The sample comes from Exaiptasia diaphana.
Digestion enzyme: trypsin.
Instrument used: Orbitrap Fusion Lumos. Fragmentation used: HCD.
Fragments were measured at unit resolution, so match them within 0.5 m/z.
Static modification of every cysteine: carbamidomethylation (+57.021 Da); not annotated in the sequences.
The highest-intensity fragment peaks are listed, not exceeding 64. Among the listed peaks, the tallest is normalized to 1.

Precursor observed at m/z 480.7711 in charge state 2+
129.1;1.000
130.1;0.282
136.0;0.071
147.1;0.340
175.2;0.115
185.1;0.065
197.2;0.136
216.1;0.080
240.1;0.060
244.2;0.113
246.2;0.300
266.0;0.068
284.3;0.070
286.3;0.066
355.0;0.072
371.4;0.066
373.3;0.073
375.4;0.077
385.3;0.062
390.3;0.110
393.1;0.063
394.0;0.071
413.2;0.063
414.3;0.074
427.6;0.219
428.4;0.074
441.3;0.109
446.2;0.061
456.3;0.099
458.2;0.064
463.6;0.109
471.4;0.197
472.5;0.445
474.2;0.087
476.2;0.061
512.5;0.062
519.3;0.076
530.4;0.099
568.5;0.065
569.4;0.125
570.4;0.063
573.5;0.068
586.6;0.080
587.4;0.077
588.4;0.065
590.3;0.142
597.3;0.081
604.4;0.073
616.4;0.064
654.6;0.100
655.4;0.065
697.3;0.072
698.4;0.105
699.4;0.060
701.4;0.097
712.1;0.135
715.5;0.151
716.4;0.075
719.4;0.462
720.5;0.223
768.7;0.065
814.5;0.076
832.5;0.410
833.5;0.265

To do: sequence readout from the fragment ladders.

The precursor's neutral mass is 959.528 Da, given m/z 480.7711 and charge 2+.

y-ion series, C-terminus onward, starting at 19.018 (water plus a proton):
y1 147.1: +128.1 = K/Q
y2 246.2: +99.1 = V
y3 375.4: +129.2 = E
y4 476.2: +100.8 = T
y5 590.3: +114.1 = N
y6 719.4: +129.1 = E
y7 832.5: +113.1 = L/I
Intact peptide (MH+) less the final y ion: 128.0 = K/Q

From the N-terminus, the b series, with one proton (1.007) as its origin:
b 371.4: +370.4 = a gap that this step does not resolve
b 715.5: +344.1 = a gap that this step does not resolve
From the final b ion to the whole peptide (MH+ minus water): 227.0 = a mass that would fit A + R, or K/Q + V, or L/I + N

The peptide comes out as KIENTEVK, calculated mass 959.529 Da. These steps cannot tell L from I or K from Q.

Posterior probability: 0.99
Annotated peaks: 129.1 y_1-H2O, 719.4 y_6, 832.5 y_7, 147.1 y_1, 246.2 y_2, 833.5 y_7 M+1, 720.5 y_6 M+1, 715.5 b_6, 590.3 y_5, 569.4 b_5-NH3, 698.4 b_6-NH3, 701.4 y_6-H2O, 375.4 y_3, 716.4 b_6 M+1, 697.3 b_6-H2O, 371.4 b_3, 570.4 b_5-NH3 M+1, 476.2 y_4, 699.4 b_6-NH3 M+1